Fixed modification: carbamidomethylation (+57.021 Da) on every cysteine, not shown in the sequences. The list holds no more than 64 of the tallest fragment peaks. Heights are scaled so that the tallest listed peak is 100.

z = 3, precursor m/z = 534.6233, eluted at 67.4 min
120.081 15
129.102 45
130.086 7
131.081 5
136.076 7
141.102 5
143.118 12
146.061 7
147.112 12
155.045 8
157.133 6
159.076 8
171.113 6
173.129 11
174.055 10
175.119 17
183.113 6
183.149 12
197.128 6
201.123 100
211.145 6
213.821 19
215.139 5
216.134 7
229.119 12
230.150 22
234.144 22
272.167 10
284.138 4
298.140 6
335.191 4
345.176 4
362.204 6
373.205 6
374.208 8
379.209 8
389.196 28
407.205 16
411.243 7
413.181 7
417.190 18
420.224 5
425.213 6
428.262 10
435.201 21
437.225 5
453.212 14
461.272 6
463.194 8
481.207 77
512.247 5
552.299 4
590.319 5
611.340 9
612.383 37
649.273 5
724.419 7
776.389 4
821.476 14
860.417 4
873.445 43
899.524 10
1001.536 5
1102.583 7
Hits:
1. DLSAITKPWEVQSK (prob. 99%)
Mass error: +1.2 ppm | Intensity explained: 37% | Backbone bonds with an ion: 10 of 13 | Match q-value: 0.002 | Termini: one end was not made by the enzyme | Stretches of unproven order: D1-L2, S3-I5
Annotated peaks: 129.102 is y1-H2O | 130.086 is y1-NH3 | 147.112 is y1 | 201.123 is a2 | 216.134 is y2-H2O | 229.119 is b2 | 234.144 is y2 | 298.140 is b3-H2O | 345.176 is y3-NH3 | 362.204 is y3 | 373.205 is int SAIT | 413.181 is int PWE | 437.225 is y7++ | 461.272 is y4 | 512.247 is int PWEV | 590.319 is y5 | 776.389 is y6 | 873.445 is y7 | 1001.536 is y8 | 1102.583 is y9

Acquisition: The study's record names Bos taurus and Mus musculus. The sample: material: retina serial section; section number: 2. The enzyme used for digestion was trypsin. Precursors were fragmented using HCD; instrument: Q Exactive HF.